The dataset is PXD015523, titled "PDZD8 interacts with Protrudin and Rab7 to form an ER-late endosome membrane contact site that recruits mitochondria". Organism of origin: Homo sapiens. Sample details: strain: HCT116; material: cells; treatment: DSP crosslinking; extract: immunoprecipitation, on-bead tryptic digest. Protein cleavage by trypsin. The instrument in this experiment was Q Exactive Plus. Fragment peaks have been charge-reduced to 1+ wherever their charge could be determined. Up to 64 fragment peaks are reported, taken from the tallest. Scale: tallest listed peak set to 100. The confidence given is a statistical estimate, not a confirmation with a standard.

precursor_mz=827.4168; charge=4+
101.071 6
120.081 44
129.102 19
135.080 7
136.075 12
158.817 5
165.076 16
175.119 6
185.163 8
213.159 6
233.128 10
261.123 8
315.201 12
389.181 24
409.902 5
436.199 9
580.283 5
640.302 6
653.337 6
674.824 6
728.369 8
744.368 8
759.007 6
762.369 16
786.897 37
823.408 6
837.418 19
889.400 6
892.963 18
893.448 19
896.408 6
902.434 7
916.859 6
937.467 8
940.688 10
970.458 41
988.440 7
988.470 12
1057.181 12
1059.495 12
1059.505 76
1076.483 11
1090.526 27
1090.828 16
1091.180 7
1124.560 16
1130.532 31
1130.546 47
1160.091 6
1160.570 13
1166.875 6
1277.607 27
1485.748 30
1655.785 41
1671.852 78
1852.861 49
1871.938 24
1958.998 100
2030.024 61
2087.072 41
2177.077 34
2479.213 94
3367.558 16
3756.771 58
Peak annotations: 1958.998: y20+; 1671.852: y17+; 1059.505: b10+; 2030.024: y21+; 1130.546: b11+; 120.081: F immonium; 970.458: b9-H2O+; 786.897: y16++; 2177.077: y22+; 1485.748: y15+; 1277.607: b12+; 1871.938: y19+; 129.102: y1-H2O+; 892.963: y18++; 1124.560: y23++; 988.470: b9+; 315.201: y3+; 436.199: b8-H2O++; 185.163: int. LV-CO; 902.434: b18-H2O++; 1160.091: y24++; 674.824: b13++; 889.400: b8+; 101.071: Q immonium; 213.159: int. LV
Candidate peptides:
  RAEQDSTTVAAFASSLVSGLNSSASEPAKEPAK | 90%
PTMs: none; Calculated monoisotopic mass: 3305.6375 Da; Intensity explained: 52%; Cleavages seen: 12 of 32; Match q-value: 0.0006; Protein match: N(6)-adenosine-methyltransferase catalytic subunit METTL3 (METTL3, Q86U44); Precursor neutral mass: 3305.638 Da